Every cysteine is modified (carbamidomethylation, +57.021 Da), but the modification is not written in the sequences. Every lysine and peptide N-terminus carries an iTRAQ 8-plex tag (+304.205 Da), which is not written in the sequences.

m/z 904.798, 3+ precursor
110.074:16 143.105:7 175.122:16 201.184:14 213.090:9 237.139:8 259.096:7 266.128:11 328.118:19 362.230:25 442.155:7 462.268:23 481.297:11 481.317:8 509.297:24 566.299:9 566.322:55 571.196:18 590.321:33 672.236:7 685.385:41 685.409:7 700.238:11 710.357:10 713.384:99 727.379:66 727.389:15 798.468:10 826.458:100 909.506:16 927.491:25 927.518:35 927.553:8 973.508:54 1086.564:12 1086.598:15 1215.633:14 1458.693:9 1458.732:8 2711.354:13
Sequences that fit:
1) GFGFITPDDGGEELFVHQSSIR: near certain
Molecular formula: C115[13C]7H182N31[15N]O38
Calculated mass: 2711.3498 Da
Protein: Uncharacterized protein (Ahy_B03g067931, A0A445A8H5)
Taxon: Arachis hypogaea
Neutral mass: 2711.372 Da
Stretches of unproven order: I5-T6, P7-D9, G10-E12, S19-I21
Peaks accounted for: 175.122: y1; 462.268: y4; 590.321: y5; 727.389: y6; 826.458: y7; 973.508: y8; 1086.598: y9; 1215.633: y10; 1458.732: y13; 362.230: b1; 509.297: b2; 566.322: b3; 713.384: b4; 927.518: b6; 710.357: y6-NH3; 909.506: b6-H2O; 481.317: a2; 442.155: internal PDDGG; 571.196: internal PDDGGE

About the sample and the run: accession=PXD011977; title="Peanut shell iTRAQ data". The sample was taken from Arachis hypogaea. The sample: run type: fraction series; material: shell; extract: high-pH reversed-phase peptide fraction; itraq channels: mixed treatment conditions. Digestion protease: trypsin. Spectra were acquired on TripleTOF 5600.